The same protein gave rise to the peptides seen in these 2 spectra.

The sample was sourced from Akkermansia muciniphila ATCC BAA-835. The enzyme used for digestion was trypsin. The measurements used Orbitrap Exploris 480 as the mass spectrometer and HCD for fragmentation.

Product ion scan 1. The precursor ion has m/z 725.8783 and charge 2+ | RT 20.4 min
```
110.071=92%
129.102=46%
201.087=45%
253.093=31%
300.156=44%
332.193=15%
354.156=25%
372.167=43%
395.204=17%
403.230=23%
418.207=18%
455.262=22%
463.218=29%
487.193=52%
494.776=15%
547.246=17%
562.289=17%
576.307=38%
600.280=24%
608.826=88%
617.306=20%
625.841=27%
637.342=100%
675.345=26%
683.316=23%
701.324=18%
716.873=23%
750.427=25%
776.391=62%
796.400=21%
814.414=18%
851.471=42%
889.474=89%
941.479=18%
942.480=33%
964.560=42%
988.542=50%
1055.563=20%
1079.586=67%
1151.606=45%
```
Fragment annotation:
- 637.34: y6
- 110.07: H immonium
- 608.83: y11^2+
- 1079.59: y10
- 487.19: b4
- 129.10: y1-18
- 372.17: b3
- 851.47: y8
- 964.56: y9
- 253.09: internal HD
- 354.16: b3-18
- 750.43: y7
- 600.28: b5
- 403.23: y4
- 683.32: b6-18
- 716.87: prec-18^2+
- 796.40: b7-18
- 617.31: b11^2+
- 701.32: b6
- 814.41: b7
- 332.19: y3
Sequence: SFHDLTLPHANAK 99%
Likely also present: AEVYVLTKEEGGR (2+), giving b2 201.09, b3 300.16, y4 418.21, b4 463.22, y5 547.25, b5 562.29, y6 675.35, y7 776.39, y8 889.47, y9 988.54, y10 1151.61

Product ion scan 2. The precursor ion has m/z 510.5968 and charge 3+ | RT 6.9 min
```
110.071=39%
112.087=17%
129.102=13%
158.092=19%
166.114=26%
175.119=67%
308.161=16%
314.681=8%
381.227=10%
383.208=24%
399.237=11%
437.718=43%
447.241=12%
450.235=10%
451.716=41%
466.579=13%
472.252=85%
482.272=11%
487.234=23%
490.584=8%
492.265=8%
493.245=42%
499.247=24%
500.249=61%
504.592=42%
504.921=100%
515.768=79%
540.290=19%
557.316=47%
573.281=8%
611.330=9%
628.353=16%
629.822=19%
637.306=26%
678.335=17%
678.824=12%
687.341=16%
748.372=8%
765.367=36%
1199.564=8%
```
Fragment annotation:
- 504.92: prec-17^3+
- 472.25: a4
- 515.77: y8^2+
- 175.12: y1
- 500.25: b4
- 557.32: y4
- 504.59: prec-18^3+
- 451.72: b7^2+
- 110.07: H immonium
- 765.37: b6
- 166.11: y2^2+
- 637.31: b5
- 383.21: y6^2+
- 487.23: b8^2+
- 158.09: y1-17
- 629.82: y10^2+
- 540.29: y4-17
- 678.34: b11^2+
- 112.09: R-17 immonium
- 628.35: y5
- 447.24: y7^2+
- 611.33: y5-17
- 573.28: y9^2+
- 314.68: y5^2+
- 1199.56: b10
Sequence: DRLDHQHAPERR 99%

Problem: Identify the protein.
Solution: Phosphomethylpyrimidine synthase (thiC, B2UN46).

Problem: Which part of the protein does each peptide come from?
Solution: DRLDHQHAPERR (182-193), SFHDLTLPHANAK (568-580).

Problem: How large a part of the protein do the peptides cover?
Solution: Coverage = 25/607 residues = 4%.